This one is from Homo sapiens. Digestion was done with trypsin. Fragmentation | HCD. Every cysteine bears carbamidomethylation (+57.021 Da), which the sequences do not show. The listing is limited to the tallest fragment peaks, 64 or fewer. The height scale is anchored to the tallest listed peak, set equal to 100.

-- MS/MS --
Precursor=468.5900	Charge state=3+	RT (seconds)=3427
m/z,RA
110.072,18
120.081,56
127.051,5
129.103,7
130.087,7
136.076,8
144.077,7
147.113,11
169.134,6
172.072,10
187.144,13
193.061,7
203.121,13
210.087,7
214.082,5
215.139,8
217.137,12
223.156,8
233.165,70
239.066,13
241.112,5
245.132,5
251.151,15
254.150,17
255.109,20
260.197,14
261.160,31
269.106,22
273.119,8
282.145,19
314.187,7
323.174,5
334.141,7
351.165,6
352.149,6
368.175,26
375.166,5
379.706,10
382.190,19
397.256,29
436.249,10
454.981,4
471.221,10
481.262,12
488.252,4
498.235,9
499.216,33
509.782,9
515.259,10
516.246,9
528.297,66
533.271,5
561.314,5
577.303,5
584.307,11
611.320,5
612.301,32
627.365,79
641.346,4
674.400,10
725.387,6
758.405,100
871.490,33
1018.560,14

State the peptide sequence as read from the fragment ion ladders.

The precursor is at m/z 468.5900, its charge is 3+, and its neutral mass is 1402.748 Da.

y ions in order from the C-terminus, measured from water plus a proton (19.018):
y1 147.113: +128.095 = K
y2 260.197: +113.084 = L/I
y3 397.256: +137.059 = H
y4 528.297: +131.041 = M
y5 627.365: +99.068 = V
y6 758.405: +131.040 = M
y7 871.490: +113.085 = L/I
y8 1018.560: +147.070 = F
Taking the last y ion from MH+ leaves 385.20 = a gap that this step does not resolve

Series: b; read from: N-terminus; start: a proton (1.007):
b2 172.072: +171.065 = a gap (could be G + N, in either order)
b3 273.119: +101.047 = T
b5 533.271: +260.152 = a gap (could be F + L/I, in either order)

The complement of y 1018.560 lies 113.08 from b 273.119: L/I

The steps fix [171.065 Da]TLFLMVMHLK, where a mass stands for residues that they leave open. L stands for leucine or isoleucine, which have the same mass.

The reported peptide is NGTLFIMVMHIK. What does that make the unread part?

NG weighs 171.064, for the gap of 171.065.
Peptide mass: 1402.746 Da (calculated).

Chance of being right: 99%
Ions assigned:
758.41: y_6
627.37: y_5
233.17: internal LF-CO
528.30: y_4
120.08: imm. F
499.22: internal MVMH
871.49: y_7
261.16: internal LF
397.26: y_3
368.18: internal VMH
269.11: internal MH
255.11: b_3-H2O
382.19: internal MHI
110.07: imm. H
251.15: internal HI
260.20: y_2
1018.56: y_8
187.14: internal TL-CO
481.26: internal VMHI
217.14: internal IM-CO
147.11: y_1
379.71: y_6^2
172.07: b_2
515.26: b_5-H2O
436.25: y_7^2
516.25: b_5-NH3
509.78: y_8^2
273.12: b_3
215.14: internal TL
223.16: internal HI-CO
129.10: y_1-H2O
314.19: y_5^2
130.09: y_1-NH3
144.08: a_2
533.27: b_5
245.13: internal IM
241.11: internal MH-CO